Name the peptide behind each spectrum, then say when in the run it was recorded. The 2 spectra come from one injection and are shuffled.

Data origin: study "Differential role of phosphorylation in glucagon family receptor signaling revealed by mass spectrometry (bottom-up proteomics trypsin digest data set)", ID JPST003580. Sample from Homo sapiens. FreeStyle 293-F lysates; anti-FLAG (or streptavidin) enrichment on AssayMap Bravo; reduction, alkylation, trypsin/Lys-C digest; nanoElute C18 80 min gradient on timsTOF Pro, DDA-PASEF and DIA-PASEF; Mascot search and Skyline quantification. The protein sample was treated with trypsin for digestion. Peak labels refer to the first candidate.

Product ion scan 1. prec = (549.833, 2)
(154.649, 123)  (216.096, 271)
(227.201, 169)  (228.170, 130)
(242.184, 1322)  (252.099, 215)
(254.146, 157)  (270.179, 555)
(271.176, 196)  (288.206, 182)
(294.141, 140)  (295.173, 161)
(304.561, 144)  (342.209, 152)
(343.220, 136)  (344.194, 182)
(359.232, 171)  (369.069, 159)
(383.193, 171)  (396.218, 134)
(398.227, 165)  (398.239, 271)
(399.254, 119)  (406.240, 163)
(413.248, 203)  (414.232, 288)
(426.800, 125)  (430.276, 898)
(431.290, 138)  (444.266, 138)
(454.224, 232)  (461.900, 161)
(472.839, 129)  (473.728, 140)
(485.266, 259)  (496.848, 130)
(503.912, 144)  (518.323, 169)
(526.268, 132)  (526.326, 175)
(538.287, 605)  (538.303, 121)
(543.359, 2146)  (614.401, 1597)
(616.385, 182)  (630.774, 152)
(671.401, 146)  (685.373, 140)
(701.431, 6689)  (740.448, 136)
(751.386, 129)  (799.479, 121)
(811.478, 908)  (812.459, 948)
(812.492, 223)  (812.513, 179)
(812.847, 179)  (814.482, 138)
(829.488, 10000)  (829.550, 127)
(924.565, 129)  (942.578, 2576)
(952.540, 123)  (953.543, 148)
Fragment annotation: 216.096 = int. QS, 242.184 = a2, 270.179 = b2, 271.176 = y2-NH3, 288.206 = y2, 342.209 = y3-NH3, 398.239 = b3, 406.240 = y8-H2O 2+, 413.248 = y4-NH3, 430.276 = y4, 485.266 = b4, 526.326 = y5-NH3, 538.303 = b5-H2O, 543.359 = y5, 614.401 = y6, 701.431 = y7, 811.478 = b8, 812.459 = y8-NH3, 829.488 = y8, 924.565 = b9, 942.578 = y9
Top candidate: (+57.02)-VLQSALAAIR
Confidence: 85%
Eluted at 46.6 min

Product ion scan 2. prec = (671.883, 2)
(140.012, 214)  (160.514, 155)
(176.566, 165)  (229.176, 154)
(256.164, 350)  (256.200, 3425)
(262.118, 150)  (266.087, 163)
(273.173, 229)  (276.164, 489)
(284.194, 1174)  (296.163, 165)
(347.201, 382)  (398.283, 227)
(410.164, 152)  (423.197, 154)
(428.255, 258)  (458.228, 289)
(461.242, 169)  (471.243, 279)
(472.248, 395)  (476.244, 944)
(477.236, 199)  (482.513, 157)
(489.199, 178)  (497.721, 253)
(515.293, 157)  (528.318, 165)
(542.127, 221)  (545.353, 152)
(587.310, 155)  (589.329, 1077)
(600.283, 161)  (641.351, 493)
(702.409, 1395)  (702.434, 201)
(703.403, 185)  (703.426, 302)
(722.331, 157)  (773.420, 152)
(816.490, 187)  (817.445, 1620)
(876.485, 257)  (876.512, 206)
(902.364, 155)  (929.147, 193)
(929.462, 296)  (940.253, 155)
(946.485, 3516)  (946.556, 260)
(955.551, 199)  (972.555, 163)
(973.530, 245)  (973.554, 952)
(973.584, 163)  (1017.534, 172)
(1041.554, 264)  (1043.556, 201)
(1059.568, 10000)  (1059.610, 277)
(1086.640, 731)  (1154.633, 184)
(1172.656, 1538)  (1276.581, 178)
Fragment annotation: 256.200 = a2, 276.164 = y2, 284.194 = b2, 347.201 = y3, 458.228 = y4-H2O, 471.243 = int. IIED, 476.244 = y4, 589.329 = y5, 641.351 = b5, 702.409 = y6, 817.445 = y7, 929.462 = y8-NH3, 946.485 = y8, 1041.554 = y9-H2O, 1059.568 = y9, 1154.633 = y10-H2O, 1172.656 = y10
Top candidate: (+57.02)-IIIEDLLEATR
Confidence: 85%
Eluted at 66.8 min